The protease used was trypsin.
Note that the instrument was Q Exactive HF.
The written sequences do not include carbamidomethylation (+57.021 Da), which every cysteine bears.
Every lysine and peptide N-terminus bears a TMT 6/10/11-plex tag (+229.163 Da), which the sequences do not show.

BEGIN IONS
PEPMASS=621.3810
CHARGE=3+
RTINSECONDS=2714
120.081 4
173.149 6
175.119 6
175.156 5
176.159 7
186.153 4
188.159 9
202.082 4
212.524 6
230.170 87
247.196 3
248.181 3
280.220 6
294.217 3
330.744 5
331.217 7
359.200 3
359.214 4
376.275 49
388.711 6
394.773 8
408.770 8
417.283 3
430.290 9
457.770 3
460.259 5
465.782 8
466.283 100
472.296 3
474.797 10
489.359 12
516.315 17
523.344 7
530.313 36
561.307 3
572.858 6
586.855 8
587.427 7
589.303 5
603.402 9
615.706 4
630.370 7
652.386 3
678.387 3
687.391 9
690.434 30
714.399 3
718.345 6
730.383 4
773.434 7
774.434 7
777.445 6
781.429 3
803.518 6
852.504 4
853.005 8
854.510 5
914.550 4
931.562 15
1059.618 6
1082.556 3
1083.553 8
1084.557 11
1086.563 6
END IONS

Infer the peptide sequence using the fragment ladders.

The precursor is at m/z 621.3810, its charge is 3+, and its neutral mass is 1861.121 Da.

y series, C-terminal residue first, counted from water plus a proton (19.018):
y1 376.275: +357.257 = K(+229.16)
y2 489.359: +113.084 = L/I
y3 603.402: +114.043 = N
y4 690.434: +87.032 = S
y5 803.518: +113.084 = L/I
From the last y ion to the intact peptide (MH+): 1058.61 = an unassigned stretch

b series (read from the N-terminus; start 1.007, a proton):
b1 587.427: +586.420 = K(+229.16) with the terminal +229.16
b 931.562: +344.135 = an unassigned stretch
b 1059.618: +128.056 = Q

Combined: K[gap 344.135]QLSNLK. These steps give only the mass of each gap. Mass does not tell L from I, so L stands for either.

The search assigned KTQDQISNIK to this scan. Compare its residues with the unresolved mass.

344.135 Da is TQD, whose residues add up to 344.133.
Whole peptide: calculated 1861.124 Da, measured 1861.121.

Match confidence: near certain
Fragment ions: 202.082 int SN, 230.170 whole tag, 294.217 b1++, 376.275 y1, 408.770 b3++, 457.770 b4-NH3++, 466.283 b4++, 489.359 y2, 530.313 b5++, 586.855 b6++, 587.427 b1, 603.402 y3, 615.706 precursor-NH3+++, 630.370 b7++, 678.387 b8-H2O++, 687.391 b8++, 690.434 y4, 803.518 y5, 931.562 b4, 1059.618 b5